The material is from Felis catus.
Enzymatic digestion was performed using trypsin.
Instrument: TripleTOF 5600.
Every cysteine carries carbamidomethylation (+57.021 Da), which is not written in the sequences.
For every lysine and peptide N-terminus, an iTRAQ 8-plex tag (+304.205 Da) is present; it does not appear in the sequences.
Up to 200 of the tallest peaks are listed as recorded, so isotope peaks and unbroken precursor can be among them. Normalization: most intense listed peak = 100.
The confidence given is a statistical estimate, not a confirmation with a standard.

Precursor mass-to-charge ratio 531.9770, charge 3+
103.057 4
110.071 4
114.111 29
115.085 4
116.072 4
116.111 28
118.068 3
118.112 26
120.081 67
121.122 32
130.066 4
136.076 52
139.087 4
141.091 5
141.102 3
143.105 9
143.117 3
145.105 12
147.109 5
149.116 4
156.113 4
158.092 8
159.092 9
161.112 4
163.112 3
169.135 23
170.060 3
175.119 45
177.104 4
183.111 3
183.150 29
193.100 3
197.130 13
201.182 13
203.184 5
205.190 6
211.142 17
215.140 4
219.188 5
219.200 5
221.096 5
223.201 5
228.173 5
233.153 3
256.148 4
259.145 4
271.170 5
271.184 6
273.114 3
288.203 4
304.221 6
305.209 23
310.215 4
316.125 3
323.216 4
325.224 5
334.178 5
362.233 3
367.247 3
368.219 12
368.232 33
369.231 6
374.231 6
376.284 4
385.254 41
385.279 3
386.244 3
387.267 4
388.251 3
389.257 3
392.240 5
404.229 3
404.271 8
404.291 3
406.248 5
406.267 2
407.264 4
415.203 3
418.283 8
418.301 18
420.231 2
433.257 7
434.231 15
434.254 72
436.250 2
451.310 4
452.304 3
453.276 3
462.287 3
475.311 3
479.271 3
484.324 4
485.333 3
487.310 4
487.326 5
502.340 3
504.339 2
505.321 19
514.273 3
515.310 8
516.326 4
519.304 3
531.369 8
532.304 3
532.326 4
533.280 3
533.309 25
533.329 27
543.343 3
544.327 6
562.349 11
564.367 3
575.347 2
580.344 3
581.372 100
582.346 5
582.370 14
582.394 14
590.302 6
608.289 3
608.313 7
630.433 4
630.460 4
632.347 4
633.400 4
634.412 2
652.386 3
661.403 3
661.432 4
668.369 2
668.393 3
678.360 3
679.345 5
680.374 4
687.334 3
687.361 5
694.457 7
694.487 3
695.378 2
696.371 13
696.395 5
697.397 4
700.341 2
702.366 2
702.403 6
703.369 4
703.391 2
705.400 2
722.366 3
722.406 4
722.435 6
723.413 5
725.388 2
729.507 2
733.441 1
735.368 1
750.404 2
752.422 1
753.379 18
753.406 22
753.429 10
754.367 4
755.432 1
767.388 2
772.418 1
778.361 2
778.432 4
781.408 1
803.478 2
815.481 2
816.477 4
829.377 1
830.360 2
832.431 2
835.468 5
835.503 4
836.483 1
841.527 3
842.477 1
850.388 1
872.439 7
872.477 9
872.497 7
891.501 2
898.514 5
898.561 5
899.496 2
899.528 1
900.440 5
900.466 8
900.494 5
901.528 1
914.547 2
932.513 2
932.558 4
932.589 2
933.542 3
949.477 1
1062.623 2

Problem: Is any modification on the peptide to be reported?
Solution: None to report.

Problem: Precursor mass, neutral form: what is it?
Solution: 1592.909 Da, which is the difference m/z − 1.00728 multiplied by 3.

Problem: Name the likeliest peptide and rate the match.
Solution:
* EVYGFLPVPLR (99%)

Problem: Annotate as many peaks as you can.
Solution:
  175.12 y1
  288.20 y2
  385.25 y3
  484.32 y4
  581.37 y5
  694.46 y6
  841.53 y7
  898.56 y8
  434.25 b1
  696.40 b3
  753.41 b4
  900.47 b5
  158.09 y1-NH3
  367.25 y3-H2O
  368.23 y3-NH3
  515.31 b2-H2O
  505.32 a2
  668.39 a3
  872.48 a5
  169.14 internal-PV-CO
  183.15 internal-LP-CO
  197.13 internal-PV
  211.14 internal-LP
  407.26 internal-LPVP
  136.08 imm Y
  114.11 tag reporter
  116.11 tag reporter
  118.11 tag reporter
  121.12 tag reporter
  369.23 y3-NH3 isotope
  582.37 y5 isotope
  697.40 b3 isotope

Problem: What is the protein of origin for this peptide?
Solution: procollagen galactosyltransferase (COLGALT1, A0ABI7YDW3), residues 287 to 297.

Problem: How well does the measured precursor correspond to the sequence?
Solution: By calculation the m/z is 531.9817, which means an error of -8.9 ppm.